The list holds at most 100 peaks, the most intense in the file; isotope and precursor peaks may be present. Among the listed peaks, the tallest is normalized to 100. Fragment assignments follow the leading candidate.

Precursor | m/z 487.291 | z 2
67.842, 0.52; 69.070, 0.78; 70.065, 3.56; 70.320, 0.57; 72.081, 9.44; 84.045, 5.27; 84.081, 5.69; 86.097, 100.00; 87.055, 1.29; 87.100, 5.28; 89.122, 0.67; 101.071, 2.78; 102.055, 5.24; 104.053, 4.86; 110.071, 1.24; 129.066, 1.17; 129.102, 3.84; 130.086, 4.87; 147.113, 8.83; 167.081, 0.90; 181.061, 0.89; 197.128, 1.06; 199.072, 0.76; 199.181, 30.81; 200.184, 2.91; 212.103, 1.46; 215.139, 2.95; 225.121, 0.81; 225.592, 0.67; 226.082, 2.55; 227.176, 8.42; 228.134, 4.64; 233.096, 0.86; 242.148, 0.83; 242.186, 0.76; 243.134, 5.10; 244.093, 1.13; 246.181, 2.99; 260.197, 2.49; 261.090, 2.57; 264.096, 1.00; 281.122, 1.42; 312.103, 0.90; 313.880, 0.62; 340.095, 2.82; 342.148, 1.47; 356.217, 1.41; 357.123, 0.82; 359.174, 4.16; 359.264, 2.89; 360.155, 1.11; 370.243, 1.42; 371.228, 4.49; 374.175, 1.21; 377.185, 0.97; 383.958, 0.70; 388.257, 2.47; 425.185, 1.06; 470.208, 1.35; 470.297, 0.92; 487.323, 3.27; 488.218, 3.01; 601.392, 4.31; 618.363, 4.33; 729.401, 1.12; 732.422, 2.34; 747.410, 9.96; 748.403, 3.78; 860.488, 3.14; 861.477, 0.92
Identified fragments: y1 +K at 147.113; y2 +I at 260.197; y3 +Q at 388.257; y5 +MV at 618.363; y6 +E at 747.410; y7 +L at 860.488; b2 +LL at 227.176; b3 +E at 356.217; y1-H2O at 129.102; y1-NH3 at 130.086; y2-H2O at 242.186; y3-H2O at 370.243; y3-NH3 at 371.228; y4-NH3 at 470.297; y6-H2O at 729.401; a2 at 199.181; internal LE-CO at 215.139; internal VQ at 228.134; internal EM-CO at 233.096; internal QI at 242.148; internal LE at 243.134; internal EM at 261.090; internal MVQ at 359.174; internal LEM at 374.175; internal EMVQ at 488.218; immonium V at 72.081; immonium E-H2O at 84.045; immonium K-NH3 at 84.081; immonium L/I at 86.097; immonium Q at 101.071; immonium E at 102.055; immonium M at 104.053; immonium L/I+i at 87.100; a2+i at 200.184
Peptide: LLEMVQIK
Probability correct: 0.99
Mods: none
Formula: C44H80N10O12S
Matched intensity: 82%
Bonds covered: 6 of 7
Protein match: Histidine--tRNA ligase (hisS, Q9ZK27)
Organism: Helicobacter pylori
Neutral mass: 972.567 Da
Residues whose order the peaks leave open: M4-V5

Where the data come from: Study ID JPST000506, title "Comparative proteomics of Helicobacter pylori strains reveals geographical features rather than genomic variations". Sample details: organism: Helicobacter pylori. Peptides were produced with trypsin as the protease.